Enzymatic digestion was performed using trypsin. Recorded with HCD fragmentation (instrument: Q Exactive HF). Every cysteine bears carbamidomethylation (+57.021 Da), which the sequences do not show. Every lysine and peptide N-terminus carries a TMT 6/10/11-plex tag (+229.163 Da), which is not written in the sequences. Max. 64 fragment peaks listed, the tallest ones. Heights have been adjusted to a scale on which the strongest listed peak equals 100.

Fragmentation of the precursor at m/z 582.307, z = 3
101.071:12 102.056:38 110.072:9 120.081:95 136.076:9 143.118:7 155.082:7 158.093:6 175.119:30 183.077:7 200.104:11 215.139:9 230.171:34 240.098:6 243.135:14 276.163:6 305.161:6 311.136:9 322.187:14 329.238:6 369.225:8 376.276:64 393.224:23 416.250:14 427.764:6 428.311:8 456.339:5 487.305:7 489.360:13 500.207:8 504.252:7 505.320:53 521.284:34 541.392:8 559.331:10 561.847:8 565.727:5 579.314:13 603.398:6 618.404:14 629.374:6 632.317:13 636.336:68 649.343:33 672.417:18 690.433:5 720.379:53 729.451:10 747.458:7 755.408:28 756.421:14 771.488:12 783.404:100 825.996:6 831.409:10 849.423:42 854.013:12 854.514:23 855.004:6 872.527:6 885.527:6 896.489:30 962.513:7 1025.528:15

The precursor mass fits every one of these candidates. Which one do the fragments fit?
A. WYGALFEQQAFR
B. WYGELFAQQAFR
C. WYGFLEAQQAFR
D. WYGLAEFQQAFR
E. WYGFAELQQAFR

Option: C; peptide: WYGFLEAQQAFR. Matched b and y ions: 8 for A, 10 for B, 14 for C, 8 for D and 10 for E.

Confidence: very strong, 99%
What each peak is:
101.071	immonium Q
102.056	immonium E
120.081	immonium F
136.076	immonium Y
158.093	y1-NH3
175.119	y1
200.104	int. AQ
215.139	int. LE-CO
230.171	cleaved tag
243.135	int. LE
305.161	y2-NH3
322.187	y2
393.224	y3
416.250	b1
504.252	y4-NH3
521.284	y4
579.314	b2
632.317	y5-NH3
636.336	b3
649.343	y5
720.379	y6
755.408	a4
783.404	b4
831.409	y7-H2O
849.423	y7
896.489	b5
962.513	y8
1025.528	b6